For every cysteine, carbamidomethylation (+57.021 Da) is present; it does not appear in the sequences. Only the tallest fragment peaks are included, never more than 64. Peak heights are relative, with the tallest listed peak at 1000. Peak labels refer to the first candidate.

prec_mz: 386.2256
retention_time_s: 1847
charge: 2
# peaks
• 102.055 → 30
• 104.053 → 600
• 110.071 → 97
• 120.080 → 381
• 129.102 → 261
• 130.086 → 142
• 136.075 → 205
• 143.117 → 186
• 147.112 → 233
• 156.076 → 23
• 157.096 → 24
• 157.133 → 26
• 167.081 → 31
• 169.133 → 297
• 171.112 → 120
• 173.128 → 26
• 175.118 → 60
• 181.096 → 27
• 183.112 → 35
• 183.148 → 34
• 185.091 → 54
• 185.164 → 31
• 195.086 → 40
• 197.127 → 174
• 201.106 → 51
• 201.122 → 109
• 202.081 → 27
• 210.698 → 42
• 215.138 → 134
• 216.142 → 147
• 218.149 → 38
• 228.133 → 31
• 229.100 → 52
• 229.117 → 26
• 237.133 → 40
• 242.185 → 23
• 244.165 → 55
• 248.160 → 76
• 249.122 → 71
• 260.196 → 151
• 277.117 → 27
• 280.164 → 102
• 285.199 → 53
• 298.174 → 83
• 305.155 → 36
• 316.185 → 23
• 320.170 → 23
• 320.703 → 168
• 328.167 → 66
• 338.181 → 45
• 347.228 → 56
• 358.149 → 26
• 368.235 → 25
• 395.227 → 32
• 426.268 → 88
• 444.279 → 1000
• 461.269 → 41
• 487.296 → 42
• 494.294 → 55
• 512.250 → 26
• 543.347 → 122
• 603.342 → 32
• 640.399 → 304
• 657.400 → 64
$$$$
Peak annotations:
mz,ion
104.053,imm(M)
129.102,y1-H2O
130.086,y1-NH3
147.112,y1
157.096,int PS-CO
167.081,int PS-H2O
169.133,int PV-CO
173.128,int SL-CO
183.112,int SL-H2O
185.091,int PS
197.127,int PV
201.106,a2
201.122,int SL
229.100,b2
242.185,y2-H2O
260.196,y2
280.164,int PSL-H2O
298.174,int PSL
320.703,y6 2+
328.167,b3
347.228,y3
426.268,y4-H2O
444.279,y4
494.294,int PVPSL
512.250,b5
543.347,y5
640.399,y6
Candidate peptides: {"MPVPSLK": "99%"}
Modifications: none
Elemental formula: C35H62N8O9S
Calculated mass: 770.4360 Da
Precursor error: +0.8 ppm
Share of listed intensity explained: 64%
Cleavages seen: 6 of 6
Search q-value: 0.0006

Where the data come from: The origin of the sample is Actinia fragacea. Sample details: extract: SDT buffer protein extract, trypsin digest. The protease used was trypsin. MS used: Q Exactive HF.